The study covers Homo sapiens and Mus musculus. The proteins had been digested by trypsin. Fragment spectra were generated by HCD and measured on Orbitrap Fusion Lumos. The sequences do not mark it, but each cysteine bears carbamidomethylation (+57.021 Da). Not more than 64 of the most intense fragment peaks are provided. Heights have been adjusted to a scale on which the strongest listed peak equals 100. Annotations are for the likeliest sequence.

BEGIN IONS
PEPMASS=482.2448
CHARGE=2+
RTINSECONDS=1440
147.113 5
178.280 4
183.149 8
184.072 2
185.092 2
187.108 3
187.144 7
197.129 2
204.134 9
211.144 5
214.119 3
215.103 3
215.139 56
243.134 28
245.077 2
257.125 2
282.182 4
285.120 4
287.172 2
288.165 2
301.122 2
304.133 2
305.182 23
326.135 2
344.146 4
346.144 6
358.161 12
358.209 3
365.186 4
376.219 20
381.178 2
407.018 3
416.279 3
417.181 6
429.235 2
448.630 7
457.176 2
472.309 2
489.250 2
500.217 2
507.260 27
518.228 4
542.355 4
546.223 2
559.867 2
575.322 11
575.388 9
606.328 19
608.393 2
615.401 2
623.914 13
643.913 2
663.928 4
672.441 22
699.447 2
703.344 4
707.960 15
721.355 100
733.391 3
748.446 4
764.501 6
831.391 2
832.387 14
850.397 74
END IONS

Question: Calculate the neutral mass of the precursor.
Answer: 962.475 Da, i.e. (m/z − 1.00728) × 2.

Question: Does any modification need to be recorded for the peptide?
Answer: Nope.

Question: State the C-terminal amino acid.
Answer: Lysine (K).

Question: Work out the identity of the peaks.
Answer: {"y7": 721.355, "y8": 850.397, "a2": 215.139, "b2": 243.134, "y5": 507.260, "y3": 305.182, "y4": 376.219, "y6": 606.328, "y8-H2O": 832.387, "b3": 358.161, "y2": 204.134, "internal DVM": 346.144, "internal DVMA": 417.181, "y1": 147.113, "internal EDV": 344.146, "y7-H2O": 703.344, "y4-H2O": 358.209, "y2-NH3": 187.108, "internal DV": 215.103, "internal ED": 245.077, "y5-H2O": 489.250, "internal MAT": 304.133, "internal EDV-H2O": 326.135, "y3-H2O": 287.172}

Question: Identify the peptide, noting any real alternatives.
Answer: IEDVMATGK
Estimated probability: 0.99
Could also be: none

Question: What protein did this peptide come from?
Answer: Isoform 3 of Kinesin-like protein KIF1B (KIF1B, O60333-3, Homo sapiens), residues 803 to 811.

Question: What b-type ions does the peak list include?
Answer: b2 and b3.

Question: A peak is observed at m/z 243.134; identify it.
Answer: The ion b2 gives the peak at m/z 243.134; it corresponds to the first 2 residues (IE), charge 1+.

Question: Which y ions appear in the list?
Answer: y1, y2, y3, y4, y5, y6, y7 and y8.